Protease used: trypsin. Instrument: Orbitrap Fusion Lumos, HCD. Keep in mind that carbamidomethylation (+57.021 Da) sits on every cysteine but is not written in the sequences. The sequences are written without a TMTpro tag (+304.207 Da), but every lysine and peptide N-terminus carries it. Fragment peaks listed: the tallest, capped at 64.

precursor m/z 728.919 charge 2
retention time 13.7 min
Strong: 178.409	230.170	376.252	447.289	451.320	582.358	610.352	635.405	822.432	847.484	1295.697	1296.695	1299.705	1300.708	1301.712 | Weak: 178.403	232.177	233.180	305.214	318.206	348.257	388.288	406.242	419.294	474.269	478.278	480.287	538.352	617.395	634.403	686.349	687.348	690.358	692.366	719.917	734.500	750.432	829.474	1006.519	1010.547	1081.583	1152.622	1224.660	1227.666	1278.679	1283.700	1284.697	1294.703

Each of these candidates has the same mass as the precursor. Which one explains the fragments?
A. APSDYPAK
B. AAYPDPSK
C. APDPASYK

Answer: B
The b and y ion matches total 4 for A, 12 for B and 4 for C.

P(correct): 99%
Annotated peaks:
| m/z | ion |
|---|---|
| 635.41 | y3 |
| 822.43 | b5 |
| 847.48 | y5 |
| 610.35 | b3 |
| 447.29 | b2 |
| 376.25 | b1 |
| 582.36 | a3 |
| 451.32 | y1 |
| 1010.55 | y6 |
| 1081.58 | y7 |
| 305.21 | whole tag |
| 348.26 | a1 |
| 750.43 | y4 |
| 538.35 | y2 |
| 617.40 | y3-H2O |
| 419.29 | a2 |
| 719.92 | p-H2O 2+ |
| 1006.52 | b7 |
| 829.47 | y5-H2O |